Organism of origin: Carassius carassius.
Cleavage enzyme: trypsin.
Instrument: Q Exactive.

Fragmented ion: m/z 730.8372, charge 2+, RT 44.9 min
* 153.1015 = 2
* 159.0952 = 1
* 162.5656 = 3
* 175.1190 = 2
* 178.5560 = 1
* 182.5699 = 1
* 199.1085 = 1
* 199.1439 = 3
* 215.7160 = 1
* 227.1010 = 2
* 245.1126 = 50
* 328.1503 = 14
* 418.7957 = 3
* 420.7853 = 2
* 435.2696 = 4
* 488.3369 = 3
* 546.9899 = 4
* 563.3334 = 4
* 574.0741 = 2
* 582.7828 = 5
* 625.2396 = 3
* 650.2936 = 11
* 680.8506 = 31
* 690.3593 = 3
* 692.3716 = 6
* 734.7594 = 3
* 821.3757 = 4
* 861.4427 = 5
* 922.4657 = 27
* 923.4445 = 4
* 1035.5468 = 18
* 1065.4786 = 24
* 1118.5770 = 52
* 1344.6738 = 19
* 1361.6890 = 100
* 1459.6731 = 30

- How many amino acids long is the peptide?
  Residues: 12.

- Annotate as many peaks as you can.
  245.1126 -> y2 +PE, 199.1439 -> b2 +VV, 435.2696 -> b4 +VH, 563.3334 -> b5 +Q, 692.3716 -> b6 +E, 922.4657 -> b8 +TE, 1035.5468 -> b9 +I, 227.1010 -> y2-H2O, 328.1503 -> y3-H3PO4, 1065.4786 -> y9-H3PO4, 582.7828 -> y10-H3PO4^2+, 1118.5770 -> b10-H3PO4

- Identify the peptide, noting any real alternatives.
  VVVHQETEIT[+79.9663]PE
How sure: very high
Lower-ranked matches: none found